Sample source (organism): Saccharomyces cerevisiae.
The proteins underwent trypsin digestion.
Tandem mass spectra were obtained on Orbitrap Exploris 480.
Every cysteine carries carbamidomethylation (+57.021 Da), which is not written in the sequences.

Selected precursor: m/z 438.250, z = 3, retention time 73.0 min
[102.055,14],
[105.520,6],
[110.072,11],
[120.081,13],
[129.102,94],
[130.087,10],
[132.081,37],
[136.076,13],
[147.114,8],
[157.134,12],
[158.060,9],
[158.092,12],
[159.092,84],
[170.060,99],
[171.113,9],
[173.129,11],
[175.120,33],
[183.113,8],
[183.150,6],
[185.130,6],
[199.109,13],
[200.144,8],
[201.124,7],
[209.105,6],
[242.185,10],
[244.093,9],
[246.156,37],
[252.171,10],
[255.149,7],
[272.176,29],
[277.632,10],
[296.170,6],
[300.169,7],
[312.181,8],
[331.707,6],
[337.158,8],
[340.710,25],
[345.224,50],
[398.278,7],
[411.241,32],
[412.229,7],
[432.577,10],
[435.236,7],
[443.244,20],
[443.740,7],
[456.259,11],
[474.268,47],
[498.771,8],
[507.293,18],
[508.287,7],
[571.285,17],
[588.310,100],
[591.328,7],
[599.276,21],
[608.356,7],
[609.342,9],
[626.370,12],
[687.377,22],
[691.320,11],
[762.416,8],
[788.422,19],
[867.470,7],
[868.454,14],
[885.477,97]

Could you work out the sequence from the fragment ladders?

Neutral mass 1311.728 Da (precursor m/z 438.250, 3+).

Take water plus a proton (19.018) as the start and read the y series from the C-terminus:
y1 175.120: +156.102 = R
y2 246.156: +71.036 = A
y3 345.224: +99.068 = V
y4 474.268: +129.044 = E
y5 588.310: +114.042 = N
y6 687.377: +99.067 = V
y7 788.422: +101.045 = T
y8 885.477: +97.055 = P
How far from the last y ion to MH+? 427.26 = an open gap

b ions, from the N-terminus, starting at a proton (1.007):
b2 300.169: +299.162 = maybe L/I + W; order not shown
b? 626.370: +326.201 = an open gap

The complement of y 885.477 lies 128.10 from b 300.169: K

Reading, N- to C-terminus: {299.162}KPTVNEVAR (unresolved stretches are given as masses).

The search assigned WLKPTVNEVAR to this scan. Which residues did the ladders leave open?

299.162 Da is WL, whose residues add up to 299.163.
Total: 1311.730 Da calculated, 1311.728 Da from the precursor.

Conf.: confident, 99%
Labelled peaks: 175.12 is y(1)+ +R, 246.16 is y(2)+ +A, 345.22 is y(3)+ +V, 474.27 is y(4)+ +E, 588.31 is y(5)+ +N, 687.38 is y(6)+ +V, 788.42 is y(7)+ +T, 885.48 is y(8)+ +P, 443.24 is y(8)++, 507.29 is y(9)++ +K, 300.17 is b(2)+ +WL, 626.37 is b(5)+ +KPT, 158.09 is y(1)-NH3+, 456.26 is y(4)-H2O+, 571.29 is y(5)-NH3+, 867.47 is y(8)-H2O+, 868.45 is y(8)-NH3+, 498.77 is y(9)-NH3++, 411.24 is b(3)-NH3+, 508.29 is b(4)-NH3+, 608.36 is b(5)-H2O+, 609.34 is b(5)-NH3+, 272.18 is a(2)+, 432.58 is precursor-NH3+++, 171.11 is VA internal, 173.13 is TV-CO internal, 183.11 is TV-H2O internal, 199.11 is PT internal, 201.12 is TV internal, 242.19 is LK internal, 244.09 is NE internal, 102.06 is immonium E, 159.09 is immonium W